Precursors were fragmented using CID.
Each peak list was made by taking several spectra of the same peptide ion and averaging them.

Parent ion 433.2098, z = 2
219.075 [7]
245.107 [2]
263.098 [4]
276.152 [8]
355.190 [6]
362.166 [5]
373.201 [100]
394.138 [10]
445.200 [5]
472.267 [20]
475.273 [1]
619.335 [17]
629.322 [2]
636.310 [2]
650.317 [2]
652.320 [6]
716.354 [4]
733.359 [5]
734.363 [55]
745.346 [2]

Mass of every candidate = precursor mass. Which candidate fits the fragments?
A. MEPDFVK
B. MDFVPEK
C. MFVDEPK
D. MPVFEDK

It is B, MDFVPEK. Match counts for b and y ions: 1 for A, 6 for B, 2 for C and 1 for D.

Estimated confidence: confident, 99%
Labelled peaks: 276.152 = y2, 373.201 = y3, 472.267 = y4, 619.335 = y5, 734.363 = y6, 394.138 = b3, 355.190 = y3-H2O, 716.354 = y6-H2O, 219.075 = a2, 263.098 = DF internal, 362.166 = DFV internal